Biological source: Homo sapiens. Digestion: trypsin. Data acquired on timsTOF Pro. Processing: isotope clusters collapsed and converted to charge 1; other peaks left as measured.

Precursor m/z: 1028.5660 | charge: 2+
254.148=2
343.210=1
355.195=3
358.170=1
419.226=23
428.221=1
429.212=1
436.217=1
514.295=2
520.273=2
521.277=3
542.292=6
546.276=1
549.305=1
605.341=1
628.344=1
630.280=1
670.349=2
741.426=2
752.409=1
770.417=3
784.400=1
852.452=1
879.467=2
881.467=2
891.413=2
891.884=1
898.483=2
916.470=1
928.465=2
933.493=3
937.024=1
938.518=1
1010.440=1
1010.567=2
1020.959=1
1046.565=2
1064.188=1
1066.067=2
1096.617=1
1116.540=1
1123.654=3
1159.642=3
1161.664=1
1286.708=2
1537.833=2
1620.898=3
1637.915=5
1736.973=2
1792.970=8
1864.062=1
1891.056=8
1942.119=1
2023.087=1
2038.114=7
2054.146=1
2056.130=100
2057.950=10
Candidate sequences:
  DKNALQNIILYHLTPGVF (confidence 0.99)
PTMs: none; Calculated monoisotopic mass: 2055.1153 Da; Matched intensity: 73%; Bonds covered: 12 of 17; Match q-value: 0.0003; Organism: Homo sapiens; Observed mass: 2055.117 Da; Specificity: one end was not made by the enzyme
Peak labels:
ion	m/z
y(4)	419.23
y(5)	520.27
y(7)	770.42
y(8)	933.49
y(9)	1046.57
y(10)	1159.64
b(3)	358.17
b(4)	429.21
b(5)	542.29
b(6)	670.35
b(7)	784.40
b(9)	1010.57
b(10)	1123.65
b(11)	1286.71
b(14)	1637.92
b(17)	1891.06
y(7)-H2O	752.41
y(16)-NH3(2+)	898.48
b(8)-H2O	879.47
b(14)-NH3	1620.90
b(17)-H2O(2+)	937.02
a(5)	514.30
prec	2056.13
internal PGV	254.15
internal TPGV	355.20